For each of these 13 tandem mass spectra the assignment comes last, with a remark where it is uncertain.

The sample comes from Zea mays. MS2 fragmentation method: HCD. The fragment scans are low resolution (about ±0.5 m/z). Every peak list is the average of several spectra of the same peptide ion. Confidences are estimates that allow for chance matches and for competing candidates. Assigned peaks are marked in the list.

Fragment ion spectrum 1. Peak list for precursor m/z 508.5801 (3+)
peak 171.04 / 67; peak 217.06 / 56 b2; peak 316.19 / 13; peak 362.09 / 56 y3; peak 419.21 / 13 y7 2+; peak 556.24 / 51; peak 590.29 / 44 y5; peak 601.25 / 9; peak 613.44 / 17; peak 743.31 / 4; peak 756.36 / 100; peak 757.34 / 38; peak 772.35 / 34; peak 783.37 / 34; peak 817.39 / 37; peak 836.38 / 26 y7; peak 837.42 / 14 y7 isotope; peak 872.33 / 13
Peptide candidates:
1. TDEDKVM[Oxidation]VLDSQK - probable, 90%
Molecular formula: C62H106N16O26S

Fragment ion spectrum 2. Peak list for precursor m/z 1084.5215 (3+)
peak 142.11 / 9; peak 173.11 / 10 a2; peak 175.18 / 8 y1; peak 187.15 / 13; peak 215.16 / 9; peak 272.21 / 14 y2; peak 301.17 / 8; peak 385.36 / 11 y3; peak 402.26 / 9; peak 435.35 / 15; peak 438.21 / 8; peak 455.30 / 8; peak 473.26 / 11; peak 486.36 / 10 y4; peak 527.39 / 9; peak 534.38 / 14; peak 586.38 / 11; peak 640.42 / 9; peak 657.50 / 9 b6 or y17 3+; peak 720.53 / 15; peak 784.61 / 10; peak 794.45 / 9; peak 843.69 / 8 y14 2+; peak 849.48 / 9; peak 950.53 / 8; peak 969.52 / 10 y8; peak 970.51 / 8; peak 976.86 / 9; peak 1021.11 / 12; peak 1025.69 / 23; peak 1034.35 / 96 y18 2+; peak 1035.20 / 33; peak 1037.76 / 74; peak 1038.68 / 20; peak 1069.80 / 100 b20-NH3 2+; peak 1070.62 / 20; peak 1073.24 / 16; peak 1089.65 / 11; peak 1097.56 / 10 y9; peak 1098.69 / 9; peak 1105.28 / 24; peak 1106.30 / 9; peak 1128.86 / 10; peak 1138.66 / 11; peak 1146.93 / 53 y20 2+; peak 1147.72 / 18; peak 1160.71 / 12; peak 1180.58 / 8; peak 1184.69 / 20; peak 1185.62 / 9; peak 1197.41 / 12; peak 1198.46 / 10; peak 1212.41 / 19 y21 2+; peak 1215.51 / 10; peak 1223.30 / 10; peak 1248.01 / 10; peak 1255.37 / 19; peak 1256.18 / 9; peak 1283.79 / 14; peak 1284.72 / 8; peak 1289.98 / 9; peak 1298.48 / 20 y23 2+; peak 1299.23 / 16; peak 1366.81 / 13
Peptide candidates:
1. SLNDNLGDMPQPGNIYNSSHQQQQVTLPR - probable, 90%
Molecular formula: C136H215N43O48S

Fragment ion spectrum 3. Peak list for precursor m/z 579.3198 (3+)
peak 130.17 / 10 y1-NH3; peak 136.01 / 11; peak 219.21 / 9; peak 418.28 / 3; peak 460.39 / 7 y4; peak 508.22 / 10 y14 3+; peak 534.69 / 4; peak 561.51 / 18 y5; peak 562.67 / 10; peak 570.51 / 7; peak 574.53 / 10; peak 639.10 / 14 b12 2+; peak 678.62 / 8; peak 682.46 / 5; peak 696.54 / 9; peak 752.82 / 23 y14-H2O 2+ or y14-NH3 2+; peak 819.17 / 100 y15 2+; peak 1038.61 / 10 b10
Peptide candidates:
1. VDQLRPGTNGHTLTVK - probable, 90%
Molecular formula: C74H126N24O24

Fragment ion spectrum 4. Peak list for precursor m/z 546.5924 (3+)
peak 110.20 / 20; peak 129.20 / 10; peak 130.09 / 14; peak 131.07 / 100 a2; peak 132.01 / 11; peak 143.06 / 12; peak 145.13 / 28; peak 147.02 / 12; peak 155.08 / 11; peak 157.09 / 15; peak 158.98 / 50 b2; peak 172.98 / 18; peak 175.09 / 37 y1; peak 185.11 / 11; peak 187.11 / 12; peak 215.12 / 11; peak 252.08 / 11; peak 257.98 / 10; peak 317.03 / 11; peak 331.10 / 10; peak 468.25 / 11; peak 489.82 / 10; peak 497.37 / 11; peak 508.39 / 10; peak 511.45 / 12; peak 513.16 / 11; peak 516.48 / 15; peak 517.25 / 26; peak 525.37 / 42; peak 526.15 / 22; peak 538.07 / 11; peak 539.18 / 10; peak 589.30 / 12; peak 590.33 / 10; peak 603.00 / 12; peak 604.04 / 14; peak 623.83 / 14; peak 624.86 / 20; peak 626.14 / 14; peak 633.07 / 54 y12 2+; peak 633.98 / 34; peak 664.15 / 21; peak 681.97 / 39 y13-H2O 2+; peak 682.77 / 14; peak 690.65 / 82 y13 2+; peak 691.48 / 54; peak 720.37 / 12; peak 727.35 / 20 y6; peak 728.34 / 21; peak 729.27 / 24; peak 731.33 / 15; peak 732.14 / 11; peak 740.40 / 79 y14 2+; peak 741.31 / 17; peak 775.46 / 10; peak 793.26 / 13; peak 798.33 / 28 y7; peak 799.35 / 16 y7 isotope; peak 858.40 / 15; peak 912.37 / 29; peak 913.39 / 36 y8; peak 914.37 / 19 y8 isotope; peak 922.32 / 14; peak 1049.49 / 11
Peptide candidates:
1. SAVDSGAHN[Deamidated]ATNSLHR - probable, 90%
2. SAVDSGAHNATN[Deamidated]SLHR - outside chance, 5%
Same sequence; the site is what is uncertain.
Molecular formula: C65H104N24O26

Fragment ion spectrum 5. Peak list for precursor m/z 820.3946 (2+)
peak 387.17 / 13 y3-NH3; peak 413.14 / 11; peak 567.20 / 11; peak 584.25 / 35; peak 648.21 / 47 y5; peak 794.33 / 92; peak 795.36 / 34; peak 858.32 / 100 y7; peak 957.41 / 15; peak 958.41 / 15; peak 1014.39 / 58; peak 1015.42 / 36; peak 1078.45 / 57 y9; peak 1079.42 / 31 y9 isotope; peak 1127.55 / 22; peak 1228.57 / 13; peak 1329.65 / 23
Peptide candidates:
1. VM[Oxidation]TTLGYPLPM[Oxidation]NDR - uncertain, 60%

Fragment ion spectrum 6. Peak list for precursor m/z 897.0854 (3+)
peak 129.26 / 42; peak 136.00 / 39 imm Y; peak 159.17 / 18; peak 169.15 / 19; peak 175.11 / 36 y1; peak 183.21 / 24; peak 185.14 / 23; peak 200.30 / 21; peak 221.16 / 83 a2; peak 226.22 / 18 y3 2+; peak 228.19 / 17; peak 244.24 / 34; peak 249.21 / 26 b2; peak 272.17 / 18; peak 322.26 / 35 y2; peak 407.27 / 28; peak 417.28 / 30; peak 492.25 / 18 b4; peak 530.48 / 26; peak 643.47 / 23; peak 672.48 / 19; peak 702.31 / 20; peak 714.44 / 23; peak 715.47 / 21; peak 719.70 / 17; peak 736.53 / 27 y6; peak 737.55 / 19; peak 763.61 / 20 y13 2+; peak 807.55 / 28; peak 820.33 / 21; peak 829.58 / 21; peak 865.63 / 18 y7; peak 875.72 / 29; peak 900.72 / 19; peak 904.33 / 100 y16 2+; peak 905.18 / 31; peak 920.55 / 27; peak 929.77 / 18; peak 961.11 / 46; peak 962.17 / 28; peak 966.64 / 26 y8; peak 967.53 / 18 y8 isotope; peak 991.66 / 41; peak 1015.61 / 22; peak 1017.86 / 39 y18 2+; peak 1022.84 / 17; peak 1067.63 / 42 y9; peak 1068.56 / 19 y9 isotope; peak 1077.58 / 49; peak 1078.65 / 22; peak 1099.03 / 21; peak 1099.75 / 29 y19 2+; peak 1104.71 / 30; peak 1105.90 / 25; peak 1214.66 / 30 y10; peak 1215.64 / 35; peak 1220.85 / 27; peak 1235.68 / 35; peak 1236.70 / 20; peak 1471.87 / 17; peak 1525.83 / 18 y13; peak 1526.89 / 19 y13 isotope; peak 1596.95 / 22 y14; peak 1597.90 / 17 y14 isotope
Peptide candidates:
1. TFNEYLN[Deamidated]PLASSHFTTEGEVEFR - probable, 85%
2. TFN[Deamidated]EYLNPLASSHFTTEGEVEFR - outside chance, 10%
Same sequence; the site is what is uncertain.
Molecular formula: C121H173N29O41

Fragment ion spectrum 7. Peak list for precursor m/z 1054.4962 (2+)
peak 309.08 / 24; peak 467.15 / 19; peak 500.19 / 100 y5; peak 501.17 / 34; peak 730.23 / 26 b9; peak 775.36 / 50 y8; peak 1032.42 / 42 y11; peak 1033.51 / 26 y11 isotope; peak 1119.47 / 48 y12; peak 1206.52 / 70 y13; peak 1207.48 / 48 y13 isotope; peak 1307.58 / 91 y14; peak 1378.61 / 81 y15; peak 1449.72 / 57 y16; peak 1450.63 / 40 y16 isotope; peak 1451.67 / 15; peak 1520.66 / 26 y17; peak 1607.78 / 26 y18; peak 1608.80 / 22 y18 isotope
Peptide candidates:
1. SSPASASAAATSSSVATSSPGNGR - probable, 90%
Molecular formula: C82H138N28O37

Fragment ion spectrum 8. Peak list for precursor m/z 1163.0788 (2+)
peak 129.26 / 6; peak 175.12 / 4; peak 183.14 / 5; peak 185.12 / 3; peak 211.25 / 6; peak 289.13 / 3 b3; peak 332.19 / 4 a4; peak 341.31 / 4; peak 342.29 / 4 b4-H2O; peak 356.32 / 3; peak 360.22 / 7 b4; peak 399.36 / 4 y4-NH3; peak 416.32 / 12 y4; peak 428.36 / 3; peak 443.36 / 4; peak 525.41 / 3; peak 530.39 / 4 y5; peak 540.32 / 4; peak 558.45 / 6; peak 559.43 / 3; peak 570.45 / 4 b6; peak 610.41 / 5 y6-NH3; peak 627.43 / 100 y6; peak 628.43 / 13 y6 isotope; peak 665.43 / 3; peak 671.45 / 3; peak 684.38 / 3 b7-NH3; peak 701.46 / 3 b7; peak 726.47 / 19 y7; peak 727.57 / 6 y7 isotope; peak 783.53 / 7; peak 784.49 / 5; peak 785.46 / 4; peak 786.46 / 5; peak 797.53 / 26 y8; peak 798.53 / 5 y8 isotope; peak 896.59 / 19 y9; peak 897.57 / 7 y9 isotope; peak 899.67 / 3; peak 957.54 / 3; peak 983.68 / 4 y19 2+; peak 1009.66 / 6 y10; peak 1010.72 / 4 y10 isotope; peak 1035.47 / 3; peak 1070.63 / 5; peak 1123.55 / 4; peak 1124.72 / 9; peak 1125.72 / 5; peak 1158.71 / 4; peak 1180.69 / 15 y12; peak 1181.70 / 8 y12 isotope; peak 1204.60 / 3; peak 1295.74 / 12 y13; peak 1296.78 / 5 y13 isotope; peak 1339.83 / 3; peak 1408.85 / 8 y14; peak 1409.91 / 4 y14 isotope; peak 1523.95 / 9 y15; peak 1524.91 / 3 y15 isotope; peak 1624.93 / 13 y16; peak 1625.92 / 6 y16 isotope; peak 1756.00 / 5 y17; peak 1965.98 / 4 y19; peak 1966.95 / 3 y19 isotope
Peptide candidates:
1. SSNAPLMTDLDGNIVAVPNPSGR - secure, 99%
Molecular formula: C97H161N29O35S

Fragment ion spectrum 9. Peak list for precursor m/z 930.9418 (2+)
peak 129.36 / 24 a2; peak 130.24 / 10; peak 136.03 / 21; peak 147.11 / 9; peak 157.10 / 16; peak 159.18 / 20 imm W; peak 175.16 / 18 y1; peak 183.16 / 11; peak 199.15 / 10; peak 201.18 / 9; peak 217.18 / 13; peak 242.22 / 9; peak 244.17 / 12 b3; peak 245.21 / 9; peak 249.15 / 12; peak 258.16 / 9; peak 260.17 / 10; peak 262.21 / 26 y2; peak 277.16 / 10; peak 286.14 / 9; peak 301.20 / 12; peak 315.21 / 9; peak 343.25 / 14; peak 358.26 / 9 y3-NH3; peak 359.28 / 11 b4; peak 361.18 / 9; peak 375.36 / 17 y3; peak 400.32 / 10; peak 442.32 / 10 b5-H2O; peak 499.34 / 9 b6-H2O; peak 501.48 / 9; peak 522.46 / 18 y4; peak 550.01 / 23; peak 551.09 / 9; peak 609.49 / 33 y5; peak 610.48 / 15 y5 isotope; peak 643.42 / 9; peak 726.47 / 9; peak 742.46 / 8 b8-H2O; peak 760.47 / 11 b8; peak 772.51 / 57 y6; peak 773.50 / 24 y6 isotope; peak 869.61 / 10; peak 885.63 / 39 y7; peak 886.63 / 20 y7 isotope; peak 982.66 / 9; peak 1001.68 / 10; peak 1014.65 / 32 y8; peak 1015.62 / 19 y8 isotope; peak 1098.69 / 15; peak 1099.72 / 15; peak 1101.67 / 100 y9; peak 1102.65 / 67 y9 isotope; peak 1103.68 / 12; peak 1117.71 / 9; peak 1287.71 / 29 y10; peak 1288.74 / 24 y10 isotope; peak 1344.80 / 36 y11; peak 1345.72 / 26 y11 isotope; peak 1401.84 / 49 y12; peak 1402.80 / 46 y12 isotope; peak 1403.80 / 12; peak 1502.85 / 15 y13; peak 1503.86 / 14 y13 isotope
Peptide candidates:
1. VGSDTGGWSEIYSFISR - secure, 99%
Molecular formula: C83H121N21O28

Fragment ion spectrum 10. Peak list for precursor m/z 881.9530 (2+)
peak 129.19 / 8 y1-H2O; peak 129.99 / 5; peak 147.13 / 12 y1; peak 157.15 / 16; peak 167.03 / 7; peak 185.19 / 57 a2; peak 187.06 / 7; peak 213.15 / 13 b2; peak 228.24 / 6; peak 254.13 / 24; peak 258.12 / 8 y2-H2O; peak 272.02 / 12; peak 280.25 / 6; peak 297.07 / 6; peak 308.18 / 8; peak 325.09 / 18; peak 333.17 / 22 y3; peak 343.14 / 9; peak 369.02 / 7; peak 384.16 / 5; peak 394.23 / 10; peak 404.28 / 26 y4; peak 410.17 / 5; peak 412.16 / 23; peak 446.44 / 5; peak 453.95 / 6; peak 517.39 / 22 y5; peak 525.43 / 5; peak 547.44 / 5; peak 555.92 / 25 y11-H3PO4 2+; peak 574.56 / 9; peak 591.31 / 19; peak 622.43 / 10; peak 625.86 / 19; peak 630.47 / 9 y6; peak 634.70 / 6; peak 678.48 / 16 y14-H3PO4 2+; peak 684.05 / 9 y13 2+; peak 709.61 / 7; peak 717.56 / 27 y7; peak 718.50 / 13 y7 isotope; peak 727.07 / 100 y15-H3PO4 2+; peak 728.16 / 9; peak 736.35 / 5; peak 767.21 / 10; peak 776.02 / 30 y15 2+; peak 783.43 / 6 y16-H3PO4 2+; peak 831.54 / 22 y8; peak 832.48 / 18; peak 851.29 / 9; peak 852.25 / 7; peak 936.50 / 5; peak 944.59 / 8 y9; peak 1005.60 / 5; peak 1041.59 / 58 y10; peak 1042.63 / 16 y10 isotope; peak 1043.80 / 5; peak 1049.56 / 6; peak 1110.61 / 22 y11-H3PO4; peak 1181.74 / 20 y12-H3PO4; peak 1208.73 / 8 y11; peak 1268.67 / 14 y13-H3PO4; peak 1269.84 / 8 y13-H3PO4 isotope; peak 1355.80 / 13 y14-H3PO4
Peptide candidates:
1. VLPSSAS[Phospho]PINSLLAGEK - secure, 98%
Molecular formula: C74H128N19O28P

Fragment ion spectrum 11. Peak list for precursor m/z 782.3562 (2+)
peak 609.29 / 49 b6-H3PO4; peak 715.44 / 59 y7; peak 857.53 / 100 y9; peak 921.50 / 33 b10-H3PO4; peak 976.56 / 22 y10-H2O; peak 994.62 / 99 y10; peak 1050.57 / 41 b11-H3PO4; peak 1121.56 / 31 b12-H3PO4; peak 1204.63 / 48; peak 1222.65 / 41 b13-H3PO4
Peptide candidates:
1. S[Phospho]DSTVHAAGIEATPK - favoured, 75%
2. SDS[Phospho]TVHAAGIEATPK - outside chance, 20%
Same sequence; the site is what is uncertain.

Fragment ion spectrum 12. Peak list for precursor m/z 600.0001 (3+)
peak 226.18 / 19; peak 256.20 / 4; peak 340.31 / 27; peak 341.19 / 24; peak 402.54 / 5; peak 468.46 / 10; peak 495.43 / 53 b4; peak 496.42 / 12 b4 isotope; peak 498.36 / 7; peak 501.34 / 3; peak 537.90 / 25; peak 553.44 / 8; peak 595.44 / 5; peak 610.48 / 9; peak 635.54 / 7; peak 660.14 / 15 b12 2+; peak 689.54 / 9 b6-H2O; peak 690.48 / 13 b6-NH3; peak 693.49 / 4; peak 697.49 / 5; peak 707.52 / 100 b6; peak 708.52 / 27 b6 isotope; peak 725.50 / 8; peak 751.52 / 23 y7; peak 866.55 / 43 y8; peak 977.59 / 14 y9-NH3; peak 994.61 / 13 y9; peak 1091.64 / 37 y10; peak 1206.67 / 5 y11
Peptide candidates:
1. RKPIPDPQDTGLIYGK - secure, 99%
Molecular formula: C81H132N22O24

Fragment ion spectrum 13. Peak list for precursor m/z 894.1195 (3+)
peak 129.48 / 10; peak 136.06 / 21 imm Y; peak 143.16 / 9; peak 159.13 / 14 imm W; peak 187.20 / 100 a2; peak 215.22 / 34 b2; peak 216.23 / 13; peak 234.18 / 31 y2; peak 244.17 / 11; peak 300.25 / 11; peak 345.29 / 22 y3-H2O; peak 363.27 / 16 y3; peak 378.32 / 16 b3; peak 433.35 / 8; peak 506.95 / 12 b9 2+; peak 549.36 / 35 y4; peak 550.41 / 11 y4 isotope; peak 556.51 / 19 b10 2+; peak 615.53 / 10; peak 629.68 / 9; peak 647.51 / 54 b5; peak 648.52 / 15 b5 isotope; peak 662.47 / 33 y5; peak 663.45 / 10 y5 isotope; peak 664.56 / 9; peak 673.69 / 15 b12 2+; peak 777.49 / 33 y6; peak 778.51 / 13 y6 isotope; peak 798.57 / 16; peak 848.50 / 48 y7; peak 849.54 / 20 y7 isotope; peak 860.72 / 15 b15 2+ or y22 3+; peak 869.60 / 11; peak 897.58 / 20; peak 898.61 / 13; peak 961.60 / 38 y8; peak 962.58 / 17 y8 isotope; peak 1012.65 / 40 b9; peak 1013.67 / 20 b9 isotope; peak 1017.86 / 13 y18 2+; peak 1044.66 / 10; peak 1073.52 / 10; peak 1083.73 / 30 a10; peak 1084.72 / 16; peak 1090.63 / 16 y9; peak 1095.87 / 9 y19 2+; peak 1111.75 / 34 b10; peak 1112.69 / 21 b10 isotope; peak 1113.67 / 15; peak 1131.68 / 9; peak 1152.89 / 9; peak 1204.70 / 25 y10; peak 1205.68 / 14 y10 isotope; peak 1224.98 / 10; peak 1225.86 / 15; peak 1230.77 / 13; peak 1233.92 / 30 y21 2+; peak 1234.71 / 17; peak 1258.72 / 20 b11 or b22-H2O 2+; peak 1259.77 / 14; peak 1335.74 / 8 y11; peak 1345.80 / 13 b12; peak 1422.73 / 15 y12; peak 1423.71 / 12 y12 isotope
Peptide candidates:
1. TLYLRPPGNVFSMNELADLWESK - secure, 99%
Molecular formula: C122H186N30O36S